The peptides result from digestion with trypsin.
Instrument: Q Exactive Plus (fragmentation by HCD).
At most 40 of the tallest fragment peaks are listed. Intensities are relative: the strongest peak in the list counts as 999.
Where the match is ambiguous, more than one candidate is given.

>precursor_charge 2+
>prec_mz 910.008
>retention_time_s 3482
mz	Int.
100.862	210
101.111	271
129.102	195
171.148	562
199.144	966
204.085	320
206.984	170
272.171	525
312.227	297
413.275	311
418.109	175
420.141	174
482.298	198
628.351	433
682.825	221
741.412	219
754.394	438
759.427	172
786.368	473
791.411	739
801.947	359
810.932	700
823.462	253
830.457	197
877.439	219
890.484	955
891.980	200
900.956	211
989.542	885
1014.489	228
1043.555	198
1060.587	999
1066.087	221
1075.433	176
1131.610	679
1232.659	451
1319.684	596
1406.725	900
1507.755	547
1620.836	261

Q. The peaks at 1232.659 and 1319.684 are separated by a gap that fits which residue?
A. That is a gap of 87.025, so it matches serine (S) (residue mass 87.032).

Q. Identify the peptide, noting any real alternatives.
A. VVLTSSTAAVVYNNKPR (almost certain)

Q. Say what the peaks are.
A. 171.148 a2+, 199.144 b2+, 272.171 y2+, 312.227 b3+, 413.275 b4+, 482.298 b5-H2O+, 628.351 y5+, 741.412 b8-H2O+, 754.394 y14++, 759.427 b8+, 791.411 y6+, 801.947 y15-H2O++, 810.932 y15++, 830.457 b9+, 890.484 y7+, 989.542 y8+, 1043.555 y9-NH3+, 1060.587 y9+, 1131.610 y10+, 1232.659 y11+, 1319.684 y12+, 1406.725 y13+, 1507.755 y14+, 1620.836 y15+

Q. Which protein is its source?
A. NAD-dependent epimerase/dehydratase domain-containing protein (AXG93_402s1490, A0A176WF21), residues 125 to 141.

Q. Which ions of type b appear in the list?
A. b2, b3, b4, b8 and b9.